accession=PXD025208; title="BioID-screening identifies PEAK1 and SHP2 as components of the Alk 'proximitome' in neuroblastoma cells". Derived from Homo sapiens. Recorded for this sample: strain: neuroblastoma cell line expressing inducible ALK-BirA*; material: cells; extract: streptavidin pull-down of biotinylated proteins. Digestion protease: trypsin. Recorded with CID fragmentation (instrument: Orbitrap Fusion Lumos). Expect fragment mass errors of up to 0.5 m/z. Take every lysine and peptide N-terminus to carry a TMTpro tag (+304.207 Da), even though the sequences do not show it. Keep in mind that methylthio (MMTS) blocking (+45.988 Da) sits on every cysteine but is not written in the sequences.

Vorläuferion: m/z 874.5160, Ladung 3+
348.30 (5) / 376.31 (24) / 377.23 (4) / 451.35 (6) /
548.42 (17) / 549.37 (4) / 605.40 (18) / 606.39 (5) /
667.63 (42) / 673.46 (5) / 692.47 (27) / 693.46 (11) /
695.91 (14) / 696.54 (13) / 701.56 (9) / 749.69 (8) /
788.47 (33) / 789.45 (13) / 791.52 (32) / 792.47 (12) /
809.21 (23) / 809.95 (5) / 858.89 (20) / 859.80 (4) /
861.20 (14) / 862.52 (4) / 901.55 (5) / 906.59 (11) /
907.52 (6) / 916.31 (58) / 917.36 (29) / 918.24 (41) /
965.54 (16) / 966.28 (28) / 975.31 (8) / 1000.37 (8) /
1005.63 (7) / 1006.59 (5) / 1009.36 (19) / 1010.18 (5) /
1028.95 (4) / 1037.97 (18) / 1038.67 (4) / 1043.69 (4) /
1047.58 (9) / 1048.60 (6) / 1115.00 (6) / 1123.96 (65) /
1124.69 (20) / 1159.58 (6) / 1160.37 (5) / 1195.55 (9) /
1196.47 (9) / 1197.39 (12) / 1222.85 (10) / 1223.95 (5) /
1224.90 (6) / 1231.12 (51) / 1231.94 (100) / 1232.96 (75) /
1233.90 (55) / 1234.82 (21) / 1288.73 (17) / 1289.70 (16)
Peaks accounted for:
451.35	y1
548.42	y2
605.40	y3
692.47	y4
791.52	y5
906.59	y6
1005.63	y7
1288.73	y10
861.20	y11^2
975.31	y13^2
1123.96	y16^2
376.31	b1
673.46	b4
788.47	b5
901.55	b6
667.63	b7^2
695.91	b8^2
809.21	b10^2
858.89	b11^2
916.31	b12^2
965.54	b13^2
1009.36	b14^2
1037.97	b15^2
348.30	a1
377.23	b1 13C
549.37	y2 13C
606.39	y3 13C
693.46	y4 13C
789.45	b5 13C
792.47	y5 13C
907.52	y6 13C
1006.59	y7 13C
1289.70	y10 13C
Call: APSLDIKGPEVDVSGPK
Certainty: very high, 99%
Mods: only the fixed ones | Calculated monoisotopic mass: 2620.5258 Da | Mass error: +0.2 ppm | Share of listed intensity explained: 50% | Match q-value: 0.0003 | Protein match: Neuroblast differentiation-associated protein AHNAK (AHNAK, Q09666) | Taxon: Homo sapiens